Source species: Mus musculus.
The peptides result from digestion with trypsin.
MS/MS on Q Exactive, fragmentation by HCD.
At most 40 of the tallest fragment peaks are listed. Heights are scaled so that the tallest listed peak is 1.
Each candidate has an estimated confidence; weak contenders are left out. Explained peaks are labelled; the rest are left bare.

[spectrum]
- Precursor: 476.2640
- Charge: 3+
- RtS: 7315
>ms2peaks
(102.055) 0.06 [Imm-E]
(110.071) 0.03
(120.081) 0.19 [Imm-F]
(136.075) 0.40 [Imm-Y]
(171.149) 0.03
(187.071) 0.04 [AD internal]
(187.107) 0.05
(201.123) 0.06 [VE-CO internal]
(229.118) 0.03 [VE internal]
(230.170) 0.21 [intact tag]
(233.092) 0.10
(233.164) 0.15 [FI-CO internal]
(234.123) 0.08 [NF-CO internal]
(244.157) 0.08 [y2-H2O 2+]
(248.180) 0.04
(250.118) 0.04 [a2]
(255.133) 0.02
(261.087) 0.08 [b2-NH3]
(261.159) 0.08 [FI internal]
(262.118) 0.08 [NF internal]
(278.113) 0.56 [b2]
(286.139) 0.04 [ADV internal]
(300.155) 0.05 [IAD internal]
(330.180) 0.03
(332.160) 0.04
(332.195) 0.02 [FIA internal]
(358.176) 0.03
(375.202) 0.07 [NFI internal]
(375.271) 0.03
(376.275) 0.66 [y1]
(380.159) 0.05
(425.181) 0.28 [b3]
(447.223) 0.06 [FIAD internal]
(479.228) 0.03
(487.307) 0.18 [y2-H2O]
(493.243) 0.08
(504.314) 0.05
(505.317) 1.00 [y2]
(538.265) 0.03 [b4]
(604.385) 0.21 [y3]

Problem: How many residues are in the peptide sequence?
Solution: 10 residues.

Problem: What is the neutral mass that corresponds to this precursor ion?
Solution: The value is 1425.770 Da, the product of (m/z − 1.00728) and 3.

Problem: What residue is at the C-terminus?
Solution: The residue is lysine (K).

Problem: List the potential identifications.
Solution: YNFIADVVEK[TMT6plex]
Certainty: 0.99

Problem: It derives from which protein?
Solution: Serine protease HTRA2, mitochondrial (Htra2, Q9JIY5), residues 147 to 156 (other genes whose proteins hold it: 1).

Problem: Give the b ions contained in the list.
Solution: b2, b3 and b4.

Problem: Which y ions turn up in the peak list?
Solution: y1, y2 and y3.